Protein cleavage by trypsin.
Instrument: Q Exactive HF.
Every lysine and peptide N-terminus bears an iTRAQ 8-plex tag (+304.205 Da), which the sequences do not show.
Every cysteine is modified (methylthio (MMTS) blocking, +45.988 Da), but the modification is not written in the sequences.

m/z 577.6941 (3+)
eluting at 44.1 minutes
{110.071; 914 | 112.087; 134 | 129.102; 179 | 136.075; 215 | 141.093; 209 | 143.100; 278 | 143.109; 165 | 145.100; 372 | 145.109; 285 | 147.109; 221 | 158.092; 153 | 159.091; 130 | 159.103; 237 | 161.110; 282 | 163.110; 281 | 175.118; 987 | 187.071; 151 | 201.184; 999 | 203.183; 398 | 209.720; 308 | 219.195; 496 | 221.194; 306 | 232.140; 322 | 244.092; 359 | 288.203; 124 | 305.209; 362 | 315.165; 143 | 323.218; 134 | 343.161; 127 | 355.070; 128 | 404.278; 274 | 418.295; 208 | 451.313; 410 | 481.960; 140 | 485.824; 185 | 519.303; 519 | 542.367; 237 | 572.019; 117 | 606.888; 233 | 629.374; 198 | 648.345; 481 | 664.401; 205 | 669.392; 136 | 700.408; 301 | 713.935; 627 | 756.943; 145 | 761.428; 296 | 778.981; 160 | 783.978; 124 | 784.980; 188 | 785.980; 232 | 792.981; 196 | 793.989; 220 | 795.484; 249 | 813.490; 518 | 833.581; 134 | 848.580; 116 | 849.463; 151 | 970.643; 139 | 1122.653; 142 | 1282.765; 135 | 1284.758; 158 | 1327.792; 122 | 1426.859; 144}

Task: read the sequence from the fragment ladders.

For precursor m/z 577.6941 and charge 3+: neutral mass 1730.060 Da.

y ions read from the C-terminal end; the starting point is water plus a proton (19.018):
y1 175.118: +156.100 = R
y2 288.203: +113.085 = L/I
y4 833.581: +545.378 = a gap that fits K(+304.21) + L/I (order open)
y5 970.643: +137.062 = H
y 1327.792: +357.149 = a gap (residues unknown)
End of the y ladder to MH+: 403.28 = V with the terminal +304.21

With a proton (1.007) as the starting point, the b ladder from the N-terminus reads:
b1 404.278: +403.271 = V with the terminal +304.21
b2 519.303: +115.025 = D
b3 648.345: +129.042 = E
b4 761.428: +113.083 = L/I

That gives VDELH(545.378 Da)LR; these steps do not settle the rest. L is written for L/I.

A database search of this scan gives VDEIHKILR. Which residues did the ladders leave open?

K[iTRAQ8plex]I accounts for the 545.378 gap (calc. 545.384).
Its calculated mass is 1730.066 Da, and the precursor gives 1730.060.

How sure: confident, 99%
Fragment assignments:
- 110.071: immonium H
- 112.087: immonium R-NH3
- 158.092: y1-NH3
- 175.118: y1
- 288.203: y2
- 305.209: cleaved tag
- 404.278: b1
- 485.824: y5^2+
- 519.303: b2
- 542.367: y6^2+
- 572.019: p-NH3^3+
- 606.888: y7^2+
- 648.345: b3
- 664.401: y8^2+
- 713.935: b7-NH3^2+
- 761.428: b4
- 778.981: b8^2+
- 833.581: y4
- 970.643: y5
- 1327.792: y8
- 1426.859: b7-NH3